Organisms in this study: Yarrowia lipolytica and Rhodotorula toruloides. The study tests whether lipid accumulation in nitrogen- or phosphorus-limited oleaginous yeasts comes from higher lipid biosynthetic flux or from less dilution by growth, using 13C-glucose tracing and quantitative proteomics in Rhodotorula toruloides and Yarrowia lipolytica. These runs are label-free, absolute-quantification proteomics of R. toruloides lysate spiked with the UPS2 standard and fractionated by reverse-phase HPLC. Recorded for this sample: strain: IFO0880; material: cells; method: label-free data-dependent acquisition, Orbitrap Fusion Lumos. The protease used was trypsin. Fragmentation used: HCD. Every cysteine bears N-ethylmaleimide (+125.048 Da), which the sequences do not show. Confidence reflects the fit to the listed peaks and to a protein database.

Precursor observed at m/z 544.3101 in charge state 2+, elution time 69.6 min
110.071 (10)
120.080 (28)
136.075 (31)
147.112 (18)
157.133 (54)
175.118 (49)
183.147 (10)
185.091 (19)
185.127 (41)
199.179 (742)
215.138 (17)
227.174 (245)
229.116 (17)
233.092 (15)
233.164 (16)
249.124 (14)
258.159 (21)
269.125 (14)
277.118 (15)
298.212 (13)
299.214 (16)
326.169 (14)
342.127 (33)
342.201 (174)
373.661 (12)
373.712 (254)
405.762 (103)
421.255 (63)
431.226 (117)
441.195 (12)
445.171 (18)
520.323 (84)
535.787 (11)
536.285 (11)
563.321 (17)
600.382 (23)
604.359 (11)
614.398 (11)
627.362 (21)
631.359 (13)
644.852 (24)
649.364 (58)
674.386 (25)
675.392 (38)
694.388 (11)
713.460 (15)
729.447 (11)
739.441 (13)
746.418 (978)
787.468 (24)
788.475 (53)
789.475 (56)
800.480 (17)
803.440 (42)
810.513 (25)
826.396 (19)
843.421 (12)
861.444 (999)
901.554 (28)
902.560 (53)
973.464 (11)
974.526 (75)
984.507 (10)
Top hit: LIDPEVFVR
ID confidence: 0.99
Mods: none
Chemical formula: C51H82N12O14
Theoretical neutral mass: 1086.6073 Da
Matched intensity: 79%
Backbone bonds with an ion: 7 of 8
Measured neutral mass: 1086.606 Da
Fragment ions: 120.080 (imm(F)); 175.118 (y_1); 199.179 (a_2); 227.174 (b_2); 229.116 (ID internal); 326.169 (IDP internal); 342.127 (DPE internal); 342.201 (b_3); 373.712 (y_6^2+); 421.255 (y_3); 431.226 (y_7^2+); 441.195 (DPEV internal); 520.323 (y_4); 631.359 (y_5-18); 649.364 (y_5); 746.418 (y_6); 861.444 (y_7); 974.526 (y_8)